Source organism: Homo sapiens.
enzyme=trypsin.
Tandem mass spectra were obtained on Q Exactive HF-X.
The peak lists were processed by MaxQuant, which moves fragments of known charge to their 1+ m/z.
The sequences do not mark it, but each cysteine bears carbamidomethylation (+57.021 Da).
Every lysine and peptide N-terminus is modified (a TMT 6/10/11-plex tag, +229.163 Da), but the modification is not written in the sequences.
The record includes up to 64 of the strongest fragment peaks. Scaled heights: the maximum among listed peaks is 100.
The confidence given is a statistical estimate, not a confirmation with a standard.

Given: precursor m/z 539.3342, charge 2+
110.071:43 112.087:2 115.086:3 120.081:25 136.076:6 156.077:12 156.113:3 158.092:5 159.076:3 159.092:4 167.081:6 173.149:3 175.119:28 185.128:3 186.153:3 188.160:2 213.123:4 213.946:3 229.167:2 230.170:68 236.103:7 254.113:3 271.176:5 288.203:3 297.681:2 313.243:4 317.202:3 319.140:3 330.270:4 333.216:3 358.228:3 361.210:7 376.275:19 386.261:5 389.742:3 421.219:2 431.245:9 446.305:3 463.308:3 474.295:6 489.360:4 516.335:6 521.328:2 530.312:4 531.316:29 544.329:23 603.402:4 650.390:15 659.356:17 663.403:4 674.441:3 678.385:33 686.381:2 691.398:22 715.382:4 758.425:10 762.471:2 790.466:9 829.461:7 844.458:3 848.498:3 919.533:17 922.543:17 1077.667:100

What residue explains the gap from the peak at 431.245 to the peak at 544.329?
Spacing 113.084 -> leucine or isoleucine (L/I), residue mass 113.084.

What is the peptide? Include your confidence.
SNLFVLR
Posterior probability: 98%

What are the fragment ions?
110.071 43 unknown
112.087 2 immonium R-NH3
115.086 3 unknown
120.081 25 immonium F
136.076 6 unknown
156.077 12 unknown
156.113 3 unknown
158.092 5 y1-NH3
159.076 3 unknown
159.092 4 unknown
167.081 6 unknown
173.149 3 unknown
175.119 28 y1
185.128 3 unknown
186.153 3 unknown
188.160 2 unknown
213.123 4 unknown
213.946 3 unknown
229.167 2 unknown
230.170 68 cleaved tag
236.103 7 unknown
254.113 3 unknown
271.176 5 y2-NH3
288.203 3 y2
297.681 2 unknown
313.243 4 unknown
317.202 3 b1
319.140 3 unknown
330.270 4 unknown
333.216 3 unknown
358.228 3 unknown
361.210 7 unknown
376.275 19 unknown
386.261 5 unknown
389.742 3 unknown
421.219 2 unknown
431.245 9 b2
446.305 3 unknown
463.308 3 unknown
474.295 6 unknown
489.360 4 unknown
516.335 6 a3
521.328 2 unknown
530.312 4 unknown
531.316 29 unknown
544.329 23 b3
603.402 4 unknown
650.390 15 unknown
659.356 17 unknown
663.403 4 a4
674.441 3 unknown
678.385 33 unknown
686.381 2 unknown
691.398 22 b4
715.382 4 unknown
758.425 10 unknown
762.471 2 a5
790.466 9 b5
829.461 7 unknown
844.458 3 unknown
848.498 3 unknown
919.533 17 unknown
922.543 17 unknown
1077.667 100 precursor